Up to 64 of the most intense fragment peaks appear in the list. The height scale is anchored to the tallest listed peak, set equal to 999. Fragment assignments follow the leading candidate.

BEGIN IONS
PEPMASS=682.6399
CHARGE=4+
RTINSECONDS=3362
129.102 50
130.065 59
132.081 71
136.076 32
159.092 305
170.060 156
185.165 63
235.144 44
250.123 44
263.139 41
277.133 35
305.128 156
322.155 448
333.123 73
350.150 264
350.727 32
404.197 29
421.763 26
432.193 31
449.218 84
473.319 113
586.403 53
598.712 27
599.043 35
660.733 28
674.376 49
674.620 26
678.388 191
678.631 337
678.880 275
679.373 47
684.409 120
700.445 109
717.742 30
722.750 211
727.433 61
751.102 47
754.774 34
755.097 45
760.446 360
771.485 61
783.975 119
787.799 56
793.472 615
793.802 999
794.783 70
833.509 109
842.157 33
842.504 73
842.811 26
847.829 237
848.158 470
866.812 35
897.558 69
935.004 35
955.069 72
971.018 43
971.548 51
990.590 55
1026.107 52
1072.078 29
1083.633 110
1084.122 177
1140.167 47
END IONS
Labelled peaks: y1-H2O (129.102), Imm-Y (136.076), Imm-W (159.092), internal YV-CO (235.144), internal YV (263.139), a2 (322.155), b2 (350.150), y6++ (350.727), y8++ (421.763), b3 (449.218), y4 (473.319), y5 (586.403), y17+++ (598.712), y17+++ M+1 (599.043), y19+++ (660.733), prec-NH3++++ (678.388), y20+++ (684.409), y6 (700.445), y21+++ (722.750), y14++ (727.433), y22+++ (760.446), y7 (771.485), y15++ (783.975), y23+++ (793.472), y23+++ M+1 (793.802), y16++ (833.509), y24+++ (847.829), y24+++ M+1 (848.158), y17++ (897.558), b17-NH3++ (935.004), y18++ (955.069), y19++ (990.590), y20++ (1026.107), y22++ (1140.167)
Putative peptide: WYVIDAADKVLGRVAVEAANILRGK - 0.99
Formula: C124H203N35O34; Precursor error: +2.7 ppm; Matched intensity: 71%; Bonds covered: 16 of 24; Protein: Large ribosomal subunit protein uL13 (rplM, B2URH4); Position in protein: 15-39; Organism: Akkermansia muciniphila; Measured neutral mass: 2726.530 Da

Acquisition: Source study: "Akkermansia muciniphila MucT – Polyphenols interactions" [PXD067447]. The sample is from Akkermansia muciniphila ATCC BAA-835. Sample details: strain: MucT (ATCC BAA-835); material: cells; medium: basal medium; treatment: vehicle control; time: 12 h. Digestion protease: trypsin. Mass spectrometer: Orbitrap Exploris 480. Fragmentation method: HCD.